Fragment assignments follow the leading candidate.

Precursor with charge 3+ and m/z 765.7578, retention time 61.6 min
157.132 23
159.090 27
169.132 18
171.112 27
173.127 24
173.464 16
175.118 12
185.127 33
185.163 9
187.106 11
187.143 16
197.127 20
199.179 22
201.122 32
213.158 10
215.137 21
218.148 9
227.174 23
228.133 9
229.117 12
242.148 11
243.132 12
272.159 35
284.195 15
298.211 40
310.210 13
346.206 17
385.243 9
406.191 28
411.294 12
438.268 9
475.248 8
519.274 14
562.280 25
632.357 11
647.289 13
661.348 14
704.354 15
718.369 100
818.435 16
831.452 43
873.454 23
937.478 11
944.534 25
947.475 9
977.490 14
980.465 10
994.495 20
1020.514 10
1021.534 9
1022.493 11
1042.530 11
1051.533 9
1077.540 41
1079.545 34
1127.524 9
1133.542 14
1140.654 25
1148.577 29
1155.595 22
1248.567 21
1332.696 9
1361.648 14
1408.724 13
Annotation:
218.148	y2 +AK
346.206	y4 +GA
475.248	y5 +E
562.280	y6 +S
661.348	y7 +V
718.369	y8 +G
831.452	y9 +L
944.534	y10 +I
1140.654	y12 +PV
185.127	b2 +AI
298.211	b3 +L
411.294	b4 +L
1155.595	b11
201.122	y2-NH3
272.159	y3-NH3
1051.533	b10-NH3
157.132	a2
284.195	internal ILG
310.210	internal PVI
Call: AILLTAQENNSPVILGVSEGAAK (99%)
Modifications: none
Elemental formula: C100H171N27O34
Theoretical neutral mass: 2294.2482 Da
Mass error: +1.5 ppm
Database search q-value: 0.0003

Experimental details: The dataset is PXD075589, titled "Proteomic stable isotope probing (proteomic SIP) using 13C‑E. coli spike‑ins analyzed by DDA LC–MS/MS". Sample details: organism: mouse gut microbiome with Escherichia coli spike-in; material: feces peptides spiked with E. coli peptides; treatment: 13C-labeled E. coli peptide spike-in; dose: 50 atom% 13C. Proteins were proteolysed with trypsin. Peptides were fragmented with HCD and the spectra were recorded on Orbitrap Fusion.